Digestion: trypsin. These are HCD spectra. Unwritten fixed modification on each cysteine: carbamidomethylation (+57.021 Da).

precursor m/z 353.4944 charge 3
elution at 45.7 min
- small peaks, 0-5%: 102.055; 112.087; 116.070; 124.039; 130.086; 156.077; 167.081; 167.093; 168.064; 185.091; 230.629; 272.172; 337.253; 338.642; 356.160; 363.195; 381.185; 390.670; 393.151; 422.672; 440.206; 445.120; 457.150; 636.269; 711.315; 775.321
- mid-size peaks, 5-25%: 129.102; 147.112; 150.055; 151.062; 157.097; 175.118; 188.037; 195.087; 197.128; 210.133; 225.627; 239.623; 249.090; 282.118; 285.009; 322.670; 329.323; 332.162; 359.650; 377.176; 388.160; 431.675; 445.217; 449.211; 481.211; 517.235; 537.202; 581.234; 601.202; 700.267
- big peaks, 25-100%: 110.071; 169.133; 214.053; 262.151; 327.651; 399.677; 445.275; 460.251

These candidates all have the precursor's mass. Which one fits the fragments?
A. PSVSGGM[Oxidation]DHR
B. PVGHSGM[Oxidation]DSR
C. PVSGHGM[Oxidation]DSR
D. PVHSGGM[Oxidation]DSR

C, that is, PVSGHGM[Oxidation]DSR.

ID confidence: 0.99
What each peak is:
175.118  y1
262.151  y2
377.176  y3
581.234  y5
359.650  y6++
775.321  y7
388.160  y7++
431.675  y8++
481.211  y9++
197.128  b2
239.623  b5++
517.235  y5-CH4SO
282.118  y5-H2O++
327.651  y6-CH4SO++
711.315  y7-CH4SO
356.160  y7-CH4SO++
399.677  y8-CH4SO++
422.672  y8-H2O++
449.211  y9-CH4SO++
169.133  a2
332.162  prec-CH4SO+++
381.185  internal VSGH
457.150  internal HGM[Oxidation]D
110.071  imm(H)
112.087  imm(R-NH3)